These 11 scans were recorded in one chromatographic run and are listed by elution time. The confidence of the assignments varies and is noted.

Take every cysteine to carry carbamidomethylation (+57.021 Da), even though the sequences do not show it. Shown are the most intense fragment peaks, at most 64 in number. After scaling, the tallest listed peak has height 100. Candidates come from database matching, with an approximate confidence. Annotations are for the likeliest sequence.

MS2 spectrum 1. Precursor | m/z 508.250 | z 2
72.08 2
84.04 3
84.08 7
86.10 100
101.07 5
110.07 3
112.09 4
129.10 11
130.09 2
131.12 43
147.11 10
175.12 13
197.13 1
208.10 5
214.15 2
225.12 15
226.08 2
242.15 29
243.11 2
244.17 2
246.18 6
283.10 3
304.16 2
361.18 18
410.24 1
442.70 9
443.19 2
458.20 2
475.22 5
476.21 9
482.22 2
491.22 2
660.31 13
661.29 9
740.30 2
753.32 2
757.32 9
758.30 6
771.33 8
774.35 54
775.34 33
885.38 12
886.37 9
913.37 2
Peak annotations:
y1 175.12
y2 304.16
y3 361.18
y4 475.22
y6 660.31
y7 774.35
b2 242.15
y4-NH3 458.20
y7-NH3 757.32
y8-NH3 885.38
y8-H2O(2+) 442.70
y8-NH3(2+) 443.19
b2-NH3 225.12
a2 214.15
int. QN 243.11
imm. E-H2O 84.04
imm. L/I 86.10
imm. Q 101.07
imm. R-NH3 112.09
Putative peptide: LQNGQNGER - very strong

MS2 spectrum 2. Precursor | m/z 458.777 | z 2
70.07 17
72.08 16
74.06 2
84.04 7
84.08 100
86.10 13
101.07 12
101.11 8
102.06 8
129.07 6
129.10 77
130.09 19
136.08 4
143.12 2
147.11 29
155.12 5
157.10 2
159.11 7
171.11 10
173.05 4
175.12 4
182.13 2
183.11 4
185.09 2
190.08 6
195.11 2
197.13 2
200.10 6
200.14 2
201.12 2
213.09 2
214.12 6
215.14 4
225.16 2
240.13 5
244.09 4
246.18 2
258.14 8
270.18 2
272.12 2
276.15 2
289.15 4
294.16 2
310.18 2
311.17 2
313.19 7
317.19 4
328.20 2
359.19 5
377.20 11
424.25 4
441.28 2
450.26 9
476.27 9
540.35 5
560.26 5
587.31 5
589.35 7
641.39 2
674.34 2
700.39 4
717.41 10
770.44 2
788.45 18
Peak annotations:
y1 147.11
y2 276.15
y3 377.20
y4 476.27
y5 589.35
y6 717.41
y7 788.45
b2 200.14
b3 328.20
b4 441.28
b5 540.35
b6 641.39
b7 770.44
y1-H2O 129.10
y1-NH3 130.09
y2-H2O 258.14
y3-H2O 359.19
y6-NH3 700.39
b2-H2O 182.13
b2-NH3 183.11
b3-H2O 310.18
b3-NH3 311.17
b4-NH3 424.25
a1 101.11
parent-NH3(2+) 450.26
int. AQI 313.19
imm. V 72.08
imm. T 74.06
imm. E-H2O 84.04
imm. K-NH3 84.08
imm. L/I 86.10
imm. Q 101.07
imm. E 102.06
Putative peptide: KAQIVTEK - very strong

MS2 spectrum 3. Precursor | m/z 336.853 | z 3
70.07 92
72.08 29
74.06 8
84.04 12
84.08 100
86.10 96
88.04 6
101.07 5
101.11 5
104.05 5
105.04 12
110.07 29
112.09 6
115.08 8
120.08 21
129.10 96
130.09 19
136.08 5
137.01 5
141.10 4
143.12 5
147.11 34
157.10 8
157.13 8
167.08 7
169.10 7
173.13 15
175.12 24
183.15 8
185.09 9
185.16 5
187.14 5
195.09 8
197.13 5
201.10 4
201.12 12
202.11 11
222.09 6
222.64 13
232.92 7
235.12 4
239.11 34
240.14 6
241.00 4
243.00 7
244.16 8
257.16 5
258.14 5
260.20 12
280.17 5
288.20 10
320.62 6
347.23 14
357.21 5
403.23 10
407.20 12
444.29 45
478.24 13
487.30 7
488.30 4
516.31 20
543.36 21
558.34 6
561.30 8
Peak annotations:
y1 147.11
y1(2+) 74.06
y2 260.20
y3 347.23
y4(2+) 222.64
b2 239.11
b4 407.20
b5 478.24
y1-H2O 129.10
y1-NH3 130.09
int. PA-CO 141.10
int. SP-CO 157.10
int. SP-H2O 167.08
int. PA 169.10
int. SL-CO 173.13
int. SP 185.09
int. SL 201.12
int. HP 235.12
int. PAA 240.14
imm. P 70.07
imm. K-NH3 84.08
imm. L/I 86.10
imm. K 101.11
imm. H 110.07
Putative peptide: THPAASPSLK - very strong

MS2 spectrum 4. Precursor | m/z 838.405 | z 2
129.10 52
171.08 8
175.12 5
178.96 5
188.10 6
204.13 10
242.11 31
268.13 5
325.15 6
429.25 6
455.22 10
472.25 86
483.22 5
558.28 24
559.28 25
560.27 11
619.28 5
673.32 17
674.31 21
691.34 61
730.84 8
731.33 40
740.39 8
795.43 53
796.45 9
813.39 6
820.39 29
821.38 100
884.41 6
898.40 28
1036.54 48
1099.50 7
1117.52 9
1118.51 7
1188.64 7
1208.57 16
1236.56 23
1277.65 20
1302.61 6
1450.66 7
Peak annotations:
y2 204.13
y6 559.28
y9 884.41
y11 1118.51
y15(2+) 730.84
b6 558.28
b11 1117.52
y1-H2O 129.10
b11-H2O 1099.50
Putative peptide: KSPASSFSHSTPSGNGK - strong

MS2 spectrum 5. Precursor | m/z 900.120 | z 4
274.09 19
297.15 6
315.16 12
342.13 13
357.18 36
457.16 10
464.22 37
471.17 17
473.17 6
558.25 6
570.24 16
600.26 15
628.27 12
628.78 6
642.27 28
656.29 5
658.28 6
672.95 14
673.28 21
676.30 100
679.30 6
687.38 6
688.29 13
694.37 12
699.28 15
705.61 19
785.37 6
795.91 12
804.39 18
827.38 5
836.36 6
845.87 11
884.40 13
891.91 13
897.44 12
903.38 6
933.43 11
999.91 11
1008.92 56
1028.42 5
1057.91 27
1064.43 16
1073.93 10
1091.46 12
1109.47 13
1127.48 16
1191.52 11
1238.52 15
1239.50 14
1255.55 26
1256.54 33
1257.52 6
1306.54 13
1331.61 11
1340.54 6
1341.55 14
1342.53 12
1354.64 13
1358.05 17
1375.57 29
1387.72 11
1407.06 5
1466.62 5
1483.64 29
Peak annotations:
y4 464.22
y6 676.30
y7 804.39
y8 933.43
y10 1191.52
y11 1306.54
y18(2+) 1057.91
y18(3+) 705.61
y24(2+) 1407.06
b3 357.18
b5 600.26
b7 785.37
b11 1255.55
b11(2+) 628.27
b12 1354.64
b13 1483.64
y3-H2O 315.16
y6-H2O 658.28
y12-H3PO4 1375.57
y12-H3PO4(2+) 688.29
y18-H3PO4(2+) 1008.92
y24-H3PO4(2+) 1358.05
b10-NH3 1109.47
b11-NH3 1238.52
b13-NH3 1466.62
int. PED 342.13
int. EPDD 457.16
int. PEDE 471.17
int. PDME 473.17
int. PEDEV 570.24
int. PDDEGK 642.27
int. PEDEVE 699.28
Putative peptide: NLENEGKPEDEVEPDDEGKS(+79.97)DEEEKPDMEGK - strong

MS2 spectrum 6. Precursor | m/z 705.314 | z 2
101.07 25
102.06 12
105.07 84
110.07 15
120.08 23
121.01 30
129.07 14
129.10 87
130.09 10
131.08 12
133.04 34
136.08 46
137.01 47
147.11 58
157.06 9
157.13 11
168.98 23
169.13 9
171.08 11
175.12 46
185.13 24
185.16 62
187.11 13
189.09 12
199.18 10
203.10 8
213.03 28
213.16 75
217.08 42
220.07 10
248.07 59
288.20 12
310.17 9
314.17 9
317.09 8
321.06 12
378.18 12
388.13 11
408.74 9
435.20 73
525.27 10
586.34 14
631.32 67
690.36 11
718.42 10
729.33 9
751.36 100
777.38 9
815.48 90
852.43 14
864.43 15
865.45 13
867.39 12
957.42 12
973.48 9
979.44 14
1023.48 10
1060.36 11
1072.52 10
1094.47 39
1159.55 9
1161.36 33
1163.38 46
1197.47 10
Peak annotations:
y1 175.12
y2 288.20
y5 690.36
y6 777.38
y8 979.44
y9 1094.47
b2 217.08
a2 189.09
imm. E 102.06
Putative peptide: TDVDSDSWSEIR - strong

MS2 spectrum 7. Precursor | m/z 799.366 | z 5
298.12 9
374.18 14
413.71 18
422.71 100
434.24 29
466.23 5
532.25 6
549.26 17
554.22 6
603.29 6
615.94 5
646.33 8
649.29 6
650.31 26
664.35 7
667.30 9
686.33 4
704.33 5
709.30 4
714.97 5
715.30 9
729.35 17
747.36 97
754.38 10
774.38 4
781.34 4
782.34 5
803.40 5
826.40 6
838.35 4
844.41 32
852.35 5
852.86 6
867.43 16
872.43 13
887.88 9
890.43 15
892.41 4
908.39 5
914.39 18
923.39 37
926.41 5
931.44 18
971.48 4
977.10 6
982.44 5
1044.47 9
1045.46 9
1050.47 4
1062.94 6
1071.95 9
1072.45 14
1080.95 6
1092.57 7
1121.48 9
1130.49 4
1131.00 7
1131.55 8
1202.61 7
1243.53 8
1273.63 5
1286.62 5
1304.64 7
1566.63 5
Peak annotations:
y4 434.24
y5 549.26
y6 650.31
y7 747.36
y7(2+) 374.18
y8 844.41
y8(2+) 422.71
y9 931.44
y9(2+) 466.23
y11 1131.55
y12 1202.61
y13 1273.63
y15(2+) 754.38
y17(2+) 867.43
b5 554.22
b6 667.30
b8 926.41
b13(2+) 715.30
b14 1566.63
b15(2+) 852.35
b16(2+) 887.88
b17(2+) 923.39
b17(3+) 615.94
b20(2+) 1080.95
b21(2+) 1130.49
b23(2+) 1243.53
b30(3+) 1050.47
y7-H2O 729.35
y8-H2O 826.40
y8-H2O(2+) 413.71
b6-H2O 649.29
b8-H2O 908.39
b17-H2O(2+) 914.39
b20-H2O(2+) 1071.95
b20-NH3(2+) 1072.45
b21-H2O(2+) 1121.48
int. PEPHA 532.25
int. PEPHAA 603.29
b15(2+) iso1 852.86
b21(2+) iso1 1131.00
Putative peptide: EETGHLMQAEDTSHHAAPMSVPEPHAATVSPPTDGTTR - very strong

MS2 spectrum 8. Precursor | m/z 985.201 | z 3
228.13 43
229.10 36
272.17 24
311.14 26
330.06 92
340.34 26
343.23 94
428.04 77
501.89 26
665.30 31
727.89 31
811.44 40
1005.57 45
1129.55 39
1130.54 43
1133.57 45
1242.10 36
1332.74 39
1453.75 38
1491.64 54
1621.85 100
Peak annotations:
y3 343.23
y11 1129.55
y14 1453.75
y16 1621.85
y16(2+) 811.44
b9 1005.57
b12 1332.74
int. QV 228.13
int. PM 229.10
Putative peptide: IPEPVKNQVPMVPAPVKDEGPMVSAPVK - weak

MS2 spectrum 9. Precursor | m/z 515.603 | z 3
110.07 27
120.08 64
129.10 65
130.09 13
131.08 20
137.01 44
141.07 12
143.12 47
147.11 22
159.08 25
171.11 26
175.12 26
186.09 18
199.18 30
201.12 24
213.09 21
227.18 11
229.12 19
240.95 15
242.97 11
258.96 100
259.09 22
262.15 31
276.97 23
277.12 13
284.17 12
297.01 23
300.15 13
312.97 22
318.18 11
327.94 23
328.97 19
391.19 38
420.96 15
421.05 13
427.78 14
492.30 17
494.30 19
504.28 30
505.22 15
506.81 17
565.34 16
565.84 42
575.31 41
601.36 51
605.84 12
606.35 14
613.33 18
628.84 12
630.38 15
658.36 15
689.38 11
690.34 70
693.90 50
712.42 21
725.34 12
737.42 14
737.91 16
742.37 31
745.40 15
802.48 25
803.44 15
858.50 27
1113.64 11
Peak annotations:
y1 175.12
y2 262.15
y3 391.19
y4 504.28
y5 575.31
y6 690.34
b5 613.33
b6 742.37
b6-NH3 725.34
Putative peptide: KNLQEEIDALESR - very strong

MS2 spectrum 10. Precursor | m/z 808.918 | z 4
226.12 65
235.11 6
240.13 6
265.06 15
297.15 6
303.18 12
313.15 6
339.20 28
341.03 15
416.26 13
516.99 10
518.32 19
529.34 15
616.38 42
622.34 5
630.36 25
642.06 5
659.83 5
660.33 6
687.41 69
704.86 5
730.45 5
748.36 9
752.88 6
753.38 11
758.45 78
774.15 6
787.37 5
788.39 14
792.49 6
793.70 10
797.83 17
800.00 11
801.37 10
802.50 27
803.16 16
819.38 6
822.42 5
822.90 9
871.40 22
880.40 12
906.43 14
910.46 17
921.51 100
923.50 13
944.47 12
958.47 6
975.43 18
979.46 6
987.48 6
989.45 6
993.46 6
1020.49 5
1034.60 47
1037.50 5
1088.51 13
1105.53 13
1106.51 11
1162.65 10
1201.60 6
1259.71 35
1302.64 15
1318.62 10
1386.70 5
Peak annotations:
y2 303.18
y3 416.26
y4 529.34
y5 616.38
y6 687.41
y7 758.45
y8 921.51
y9 1034.60
y10 1162.65
y11 1259.71
y11(2+) 630.36
int. PQ 226.12
int. YA 235.11
int. PS(+79.97) 265.06
int. SPQ 313.15
int. PQL 339.20
Putative peptide: TLPS(+79.97)PPPEEAHLPLAGQASPQLYAASLLQR - weak; or TLPSPPPEEAHLPLAGQAS(+79.97)PQLYAASLLQR - very weak; or T(+79.97)LPSPPPEEAHLPLAGQASPQLYAASLLQR - very weak
The peaks do not settle the modification site.

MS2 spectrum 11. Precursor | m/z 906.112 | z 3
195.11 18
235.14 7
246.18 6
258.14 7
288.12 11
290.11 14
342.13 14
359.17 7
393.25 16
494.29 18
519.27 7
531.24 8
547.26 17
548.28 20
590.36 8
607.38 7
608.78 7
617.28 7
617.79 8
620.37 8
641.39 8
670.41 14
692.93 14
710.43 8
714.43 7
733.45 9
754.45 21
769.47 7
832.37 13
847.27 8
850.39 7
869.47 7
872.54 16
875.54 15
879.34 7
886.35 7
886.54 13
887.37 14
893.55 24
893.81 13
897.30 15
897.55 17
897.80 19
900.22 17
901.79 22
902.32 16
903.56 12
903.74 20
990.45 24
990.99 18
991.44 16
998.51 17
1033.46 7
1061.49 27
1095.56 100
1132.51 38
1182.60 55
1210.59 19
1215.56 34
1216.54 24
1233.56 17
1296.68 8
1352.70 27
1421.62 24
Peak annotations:
y2 246.18
y3 393.25
y4 494.29
y5 607.38
y6 754.45
y7 869.47
y8 998.51
y9 1095.56
y9(2+) 548.28
y10 1182.60
y12 1352.70
b4 547.26
b8 990.45
b9 1061.49
b9(2+) 531.24
b10 1132.51
b11 1233.56
b11(2+) 617.28
b13 1421.62
b11-H2O 1215.56
b11-NH3 1216.54
b11-NH3(2+) 608.78
a2 235.14
a4 519.27
int. GLS 258.14
int. TMG 290.11
int. PED 342.13
b11(2+) iso1 617.79
Putative peptide: VYFHPMTNAATMGLSPEDFLTFVK - very strong

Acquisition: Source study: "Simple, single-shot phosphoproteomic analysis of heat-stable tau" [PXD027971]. The study covers Macaca mulatta and Rattus norvegicus. The sample: material: dorsolateral prefrontal cortex; time: 25.3 years of age; age group: aged; extract: heat-stable fraction, total lysate (unenriched). Enzymatic digestion was performed using trypsin. Spectra were acquired on Q Exactive.